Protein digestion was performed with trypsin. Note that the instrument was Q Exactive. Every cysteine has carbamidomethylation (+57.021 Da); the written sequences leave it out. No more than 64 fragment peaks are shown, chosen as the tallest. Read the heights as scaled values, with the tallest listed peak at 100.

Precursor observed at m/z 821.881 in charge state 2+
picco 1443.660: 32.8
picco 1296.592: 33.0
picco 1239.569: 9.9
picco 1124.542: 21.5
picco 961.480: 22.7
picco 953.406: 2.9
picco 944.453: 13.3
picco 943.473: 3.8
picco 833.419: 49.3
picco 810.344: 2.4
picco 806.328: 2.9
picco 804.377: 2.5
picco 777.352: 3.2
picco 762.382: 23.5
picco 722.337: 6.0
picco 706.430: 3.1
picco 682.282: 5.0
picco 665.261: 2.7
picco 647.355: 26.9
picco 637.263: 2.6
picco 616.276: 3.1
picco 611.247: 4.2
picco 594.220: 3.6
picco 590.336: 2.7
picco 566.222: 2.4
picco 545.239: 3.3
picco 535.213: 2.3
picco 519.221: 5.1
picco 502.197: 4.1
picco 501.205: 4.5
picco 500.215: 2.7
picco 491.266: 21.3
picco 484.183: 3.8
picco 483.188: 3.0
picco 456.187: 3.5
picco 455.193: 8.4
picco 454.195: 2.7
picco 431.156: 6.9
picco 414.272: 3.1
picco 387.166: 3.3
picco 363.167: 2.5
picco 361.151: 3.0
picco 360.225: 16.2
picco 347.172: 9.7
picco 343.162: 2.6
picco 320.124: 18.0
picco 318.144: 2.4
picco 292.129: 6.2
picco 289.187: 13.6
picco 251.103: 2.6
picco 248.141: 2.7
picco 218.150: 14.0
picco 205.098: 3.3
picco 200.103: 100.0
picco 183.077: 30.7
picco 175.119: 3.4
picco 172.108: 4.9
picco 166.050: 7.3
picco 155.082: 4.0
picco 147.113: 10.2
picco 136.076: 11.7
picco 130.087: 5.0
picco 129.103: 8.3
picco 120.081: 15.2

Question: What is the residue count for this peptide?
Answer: 16 residues long.

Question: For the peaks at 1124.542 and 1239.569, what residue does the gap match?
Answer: The residue mass of aspartate (D) is 115.027, which matches the gap of 115.027.

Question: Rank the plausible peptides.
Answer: AQFGDYQAN[+0.9840]GVMAAAK
Confidence: secure, 99%

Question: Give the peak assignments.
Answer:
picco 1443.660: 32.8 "y14"
picco 1296.592: 33.0 "y13"
picco 1239.569: 9.9 "y12"
picco 1124.542: 21.5 "y11"
picco 961.480: 22.7 "y10"
picco 953.406: 2.9 "?"
picco 944.453: 13.3 "y10-NH3"
picco 943.473: 3.8 "?"
picco 833.419: 49.3 "y9"
picco 810.344: 2.4 "b7"
picco 806.328: 2.9 "?"
picco 804.377: 2.5 "?"
picco 777.352: 3.2 "y15-H2O++"
picco 762.382: 23.5 "y8"
picco 722.337: 6.0 "y14++"
picco 706.430: 3.1 "?"
picco 682.282: 5.0 "b6"
picco 665.261: 2.7 "b6-NH3"
picco 647.355: 26.9 "y7"
picco 637.263: 2.6 "?"
picco 616.276: 3.1 "?"
picco 611.247: 4.2 "?"
picco 594.220: 3.6 "?"
picco 590.336: 2.7 "y6"
picco 566.222: 2.4 "?"
picco 545.239: 3.3 "?"
picco 535.213: 2.3 "?"
picco 519.221: 5.1 "b5"
picco 502.197: 4.1 "b5-NH3"
picco 501.205: 4.5 "b5-H2O"
picco 500.215: 2.7 "?"
picco 491.266: 21.3 "y5"
picco 484.183: 3.8 "?"
picco 483.188: 3.0 "internal FGDY"
picco 456.187: 3.5 "?"
picco 455.193: 8.4 "?"
picco 454.195: 2.7 "?"
picco 431.156: 6.9 "?"
picco 414.272: 3.1 "?"
picco 387.166: 3.3 "b4-NH3"
picco 363.167: 2.5 "internal YQA"
picco 361.151: 3.0 "?"
picco 360.225: 16.2 "y4"
picco 347.172: 9.7 "b3"
picco 343.162: 2.6 "internal AN[+0.9840]GV"
picco 320.124: 18.0 "internal FGD"
picco 318.144: 2.4 "?"
picco 292.129: 6.2 "internal YQ"
picco 289.187: 13.6 "y3"
picco 251.103: 2.6 "?"
picco 248.141: 2.7 "?"
picco 218.150: 14.0 "y2"
picco 205.098: 3.3 "internal FG"
picco 200.103: 100.0 "b2"
picco 183.077: 30.7 "b2-NH3"
picco 175.119: 3.4 "?"
picco 172.108: 4.9 "a2"
picco 166.050: 7.3 "?"
picco 155.082: 4.0 "?"
picco 147.113: 10.2 "y1"
picco 136.076: 11.7 "immonium Y"
picco 130.087: 5.0 "y1-NH3"
picco 129.103: 8.3 "y1-H2O"
picco 120.081: 15.2 "immonium F"

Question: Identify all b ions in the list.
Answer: b2, b3, b5, b6 and b7.

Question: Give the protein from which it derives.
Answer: Arginine--tRNA ligase (argS, Q7N565), residues 34 to 49.

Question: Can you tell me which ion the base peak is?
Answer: m/z 200.103 is b2: the first 2 residues (AQ), charge 1+.